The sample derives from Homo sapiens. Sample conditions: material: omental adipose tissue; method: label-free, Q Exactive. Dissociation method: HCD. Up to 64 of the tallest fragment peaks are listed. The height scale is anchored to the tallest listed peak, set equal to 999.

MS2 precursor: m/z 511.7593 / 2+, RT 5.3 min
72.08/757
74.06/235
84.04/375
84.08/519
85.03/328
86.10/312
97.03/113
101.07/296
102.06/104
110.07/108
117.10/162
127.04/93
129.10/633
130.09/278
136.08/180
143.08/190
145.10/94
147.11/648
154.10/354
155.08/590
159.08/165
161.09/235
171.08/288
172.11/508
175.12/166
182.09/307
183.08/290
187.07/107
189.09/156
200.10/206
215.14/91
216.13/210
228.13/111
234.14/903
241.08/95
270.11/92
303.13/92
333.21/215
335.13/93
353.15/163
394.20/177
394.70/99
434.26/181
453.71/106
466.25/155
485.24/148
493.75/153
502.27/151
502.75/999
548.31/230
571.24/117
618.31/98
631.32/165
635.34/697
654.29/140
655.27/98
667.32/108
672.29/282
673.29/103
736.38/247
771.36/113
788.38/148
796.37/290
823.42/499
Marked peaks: 147.11 -> y1; 234.14 -> y2; 333.21 -> y3; 434.26 -> y4; 548.31 -> y5; 635.34 -> y6; 736.38 -> y7; 823.42 -> y8; 200.10 -> b2; 129.10 -> y1-H2O; 130.09 -> y1-NH3; 216.13 -> y2-H2O; 618.31 -> y6-NH3; 182.09 -> b2-H2O; 183.08 -> b2-NH3; 270.11 -> b3-NH3; 571.24 -> b6-H2O; 672.29 -> b7-H2O; 771.36 -> b8-H2O; 101.07 -> a1; 172.11 -> a2; 502.75 -> p-H2O++; 159.08 -> internal AS; 161.09 -> internal ST-CO; 171.08 -> internal ST-H2O; 189.09 -> internal ST; 303.13 -> internal TSN; 72.08 -> V immonium; 74.06 -> T immonium; 84.04 -> Q-NH3 immonium; 84.08 -> K-NH3 immonium
Putative peptide: QASTSNTVSK (confidence 99%)
Precursor error: +0.0 ppm; Protein: Caveolae-associated protein 2 (CAVIN2, O95810); Taxon: Homo sapiens